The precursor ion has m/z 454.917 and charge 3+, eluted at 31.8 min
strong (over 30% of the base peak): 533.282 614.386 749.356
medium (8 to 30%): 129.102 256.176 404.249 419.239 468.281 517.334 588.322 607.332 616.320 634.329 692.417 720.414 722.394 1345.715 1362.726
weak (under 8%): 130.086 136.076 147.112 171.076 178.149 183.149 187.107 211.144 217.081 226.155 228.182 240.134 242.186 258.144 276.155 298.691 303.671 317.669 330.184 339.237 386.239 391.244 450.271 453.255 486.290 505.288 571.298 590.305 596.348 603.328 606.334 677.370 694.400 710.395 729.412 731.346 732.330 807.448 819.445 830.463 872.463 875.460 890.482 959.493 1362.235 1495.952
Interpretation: RVYNTDPLKEK
Confidence in the match: 0.99
Modified residues: none; Formula: C60H99N17O19; Cleavages seen: 9 of 10; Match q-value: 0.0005; Protein: WD repeat domain phosphoinositide-interacting protein 3 (WDR45B, Q5MNZ6); Protein positions: 34-44; Organism: Homo sapiens; Stretches of unproven order: R1-V2
Ions assigned: y1-18 129.102 | y1-17 130.086 | imm. Y 136.076 | y1 147.112 | int(PL-28) 183.149 | int(PL) 211.144 | int(TD) 217.081 | a2 228.182 | int(LK) 242.186 | b2 256.176 | y2-18 258.144 | y2 276.155 | y5-18^2 298.691 | b5^2 317.669 | int(PLK) 339.237 | y3-18 386.239 | a3 391.244 | y3 404.249 | b3 419.239 | int(PLKE) 468.281 | a4 505.288 | y4 517.334 | b4 533.282 | a5 606.334 | y5 614.386 | b5-18 616.320 | b5 634.329 | y6 729.412 | b6-18 731.346 | b6-17 732.330 | b6 749.356 | y7 830.463 | b8 959.493 | prec 1362.726

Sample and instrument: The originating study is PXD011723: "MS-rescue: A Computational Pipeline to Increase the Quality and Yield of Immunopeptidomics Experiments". Organism(s): Homo sapiens. Digestion protocol: none (no protease). The instrument was Orbitrap Fusion Lumos.